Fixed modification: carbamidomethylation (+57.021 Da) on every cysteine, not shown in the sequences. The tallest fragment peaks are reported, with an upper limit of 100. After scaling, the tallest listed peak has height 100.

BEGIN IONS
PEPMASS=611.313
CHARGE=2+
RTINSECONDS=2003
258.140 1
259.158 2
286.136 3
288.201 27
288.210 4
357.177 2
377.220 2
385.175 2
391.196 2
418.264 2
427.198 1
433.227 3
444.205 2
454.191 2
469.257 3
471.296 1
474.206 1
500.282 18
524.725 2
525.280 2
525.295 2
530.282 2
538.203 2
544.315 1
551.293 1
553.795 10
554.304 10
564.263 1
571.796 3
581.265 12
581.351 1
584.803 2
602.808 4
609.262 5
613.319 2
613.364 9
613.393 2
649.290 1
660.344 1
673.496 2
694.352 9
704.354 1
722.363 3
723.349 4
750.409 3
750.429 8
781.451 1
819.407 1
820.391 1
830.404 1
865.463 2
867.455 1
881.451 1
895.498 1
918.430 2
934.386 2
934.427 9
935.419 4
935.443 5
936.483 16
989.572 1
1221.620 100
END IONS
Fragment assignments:
  288.20 y2
  500.28 y4
  613.36 y5
  750.43 y6
  865.46 y7
  433.23 y7++
  936.48 y8
  525.30 y9++
  553.80 y10++
  286.14 b3
  357.18 b4
  609.26 b6
  819.41 b8
  934.43 b9
  454.19 b5-H2O
  581.27 a6
  602.81 p-NH3++
  1221.62 p
Proposed peptide: DGLADHLPDLR - firm
Explained intensity: 70%
Backbone bonds with an ion: 9 of 10
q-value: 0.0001
Protein match: Metallophosphatase domain protein (CCNA_03353, A0A0H3CEN8)
Position in protein: 20-30
Species: Caulobacter vibrioides
Residues the ladder does not order: L10-R11

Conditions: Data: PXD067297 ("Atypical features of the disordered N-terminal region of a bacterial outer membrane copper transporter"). Material from Caulobacter vibrioides NA1000 was analysed. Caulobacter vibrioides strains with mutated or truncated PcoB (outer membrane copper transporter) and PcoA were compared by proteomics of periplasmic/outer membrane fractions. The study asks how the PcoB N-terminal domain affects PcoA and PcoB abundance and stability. Conditions of this sample: strain: NA1000; medium: PYE. The sample was digested using trypsin. For these measurements the instrument was timsTOF Pro.